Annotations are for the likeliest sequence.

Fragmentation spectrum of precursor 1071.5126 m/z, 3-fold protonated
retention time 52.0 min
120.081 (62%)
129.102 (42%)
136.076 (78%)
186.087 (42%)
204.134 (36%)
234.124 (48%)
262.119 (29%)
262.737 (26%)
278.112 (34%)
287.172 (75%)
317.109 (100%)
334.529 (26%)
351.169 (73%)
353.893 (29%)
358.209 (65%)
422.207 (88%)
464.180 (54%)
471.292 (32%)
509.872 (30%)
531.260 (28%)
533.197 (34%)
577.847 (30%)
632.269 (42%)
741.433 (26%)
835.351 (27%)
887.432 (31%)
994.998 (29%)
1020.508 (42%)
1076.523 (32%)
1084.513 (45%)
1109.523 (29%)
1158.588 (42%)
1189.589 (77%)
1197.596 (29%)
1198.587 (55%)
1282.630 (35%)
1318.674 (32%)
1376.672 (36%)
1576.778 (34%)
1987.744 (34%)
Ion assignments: 204.134 is y2 +GK, 351.169 is y3 +M[+15.9949], 422.207 is y4 +A, 1084.513 is y10, 1197.596 is y11 +I, 1189.589 is y22++, 317.109 is b3 +DSN, 464.180 is b4 +F, 835.351 is b8, 129.102 is y1-H2O, 287.172 is y3-CH4SO, 358.209 is y4-CH4SO, 471.292 is y5-CH4SO, 1020.508 is y10-CH4SO, 533.197 is b5-H2O, 632.269 is b6-H2O, 186.087 is internal NA, 234.124 is internal NF-CO, 262.119 is internal NF, 278.112 is internal NY, 120.081 is F immonium, 136.076 is Y immonium
Candidate: DSNFSVNAGLGVTLM[+15.9949]DHLQISANYNIAM[+15.9949]GK
Confidence: 90%
Other contenders: none close
Calculated mass: 3211.5278 Da
Cleavages seen: 8 of 29
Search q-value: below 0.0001
From protein: Uncharacterized protein (CTM62_04450, A0A2D3M3Q3)
Protein positions: 145-174
Taxon: Prevotella intermedia
Neutral mass: 3211.516 Da
Order taken from the database: D1-N3, S5-A8, G9-Q19, S21-I26, G29-K30

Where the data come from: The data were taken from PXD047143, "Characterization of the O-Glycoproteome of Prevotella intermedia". The origin of the sample is Prevotella intermedia ATCC 25611 = DSM 20706. Experimental condition: strain: ATCC 25611. Peptides were generated by digestion with trypsin. Spectrometer: Orbitrap Fusion Lumos.